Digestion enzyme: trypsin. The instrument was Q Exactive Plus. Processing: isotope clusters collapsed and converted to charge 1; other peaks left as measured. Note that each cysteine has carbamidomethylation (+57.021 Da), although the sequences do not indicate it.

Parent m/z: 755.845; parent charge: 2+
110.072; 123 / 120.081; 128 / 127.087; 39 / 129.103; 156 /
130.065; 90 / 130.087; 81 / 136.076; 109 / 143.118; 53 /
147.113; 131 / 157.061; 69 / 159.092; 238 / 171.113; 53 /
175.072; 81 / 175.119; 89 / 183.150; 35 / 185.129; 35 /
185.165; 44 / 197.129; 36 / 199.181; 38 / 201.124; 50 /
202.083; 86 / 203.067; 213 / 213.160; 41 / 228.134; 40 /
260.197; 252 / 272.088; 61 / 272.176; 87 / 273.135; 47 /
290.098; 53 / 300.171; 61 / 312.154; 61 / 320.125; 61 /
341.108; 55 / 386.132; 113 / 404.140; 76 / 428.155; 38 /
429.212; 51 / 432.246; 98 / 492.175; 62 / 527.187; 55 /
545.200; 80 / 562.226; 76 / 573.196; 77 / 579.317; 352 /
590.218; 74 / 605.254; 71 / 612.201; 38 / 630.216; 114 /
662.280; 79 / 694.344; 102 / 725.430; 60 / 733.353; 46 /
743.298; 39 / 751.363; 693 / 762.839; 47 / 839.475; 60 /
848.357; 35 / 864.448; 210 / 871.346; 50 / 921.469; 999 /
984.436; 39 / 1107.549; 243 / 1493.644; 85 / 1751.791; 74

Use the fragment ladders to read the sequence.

The precursor at m/z 755.845, charge 2+, has a neutral mass of 1509.675 Da.

For the y series, read from the C-terminus and start from water plus a proton (19.018):
y1 147.113: +128.095 = K
y2 260.197: +113.084 = L/I
y4 432.246: +172.049 = a gap consistent with D + G
y5 579.317: +147.071 = F
y6 694.344: +115.027 = D
y7 751.363: +57.019 = G
y8 864.448: +113.085 = L/I
y9 921.469: +57.021 = G
y10 1107.549: +186.080 = W
Difference between MH+ and the last y ion: 403.13 = residues not identified by this step

Here is the b series, read from the N-terminus and starting from a proton (1.007):
b2 203.067: +202.060 = a gap consistent with A + M, or D + S
b3 290.098: +87.031 = S
b4 404.140: +114.042 = N
b5 590.218: +186.078 = W

So far the sequence reads <gap 202.060>SNWGLGDF<gap 172.049>LK, with masses in place of the unread parts. Each L may be isoleucine.

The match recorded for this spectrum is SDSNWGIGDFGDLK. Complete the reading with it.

The gap of 202.060 is SD, calculated 202.059.
The gap of 172.049 is GD, calculated 172.048.
The peptide's calculated mass is 1509.674 Da.

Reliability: 99%
Assigned peaks:
ion	m/z
y1	147.113
y2	260.197
y4	432.246
y5	579.317
y6	694.344
y7	751.363
y8	864.448
y9	921.469
y10	1107.549
b2	203.067
b3	290.098
b4	404.140
b5	590.218
y1-H2O	129.103
y1-NH3	130.087
y7-H2O	733.353
b3-H2O	272.088
b4-H2O	386.132
b5-NH3	573.196
b6-NH3	630.216
b7-NH3	743.298
a2	175.072
a5	562.226
int(GI-CO)	143.118
int(GI)	171.113
int(SN)	202.083
int(GIG)	228.134
int(GDF)	320.125
imm. F	120.081
imm. W	159.092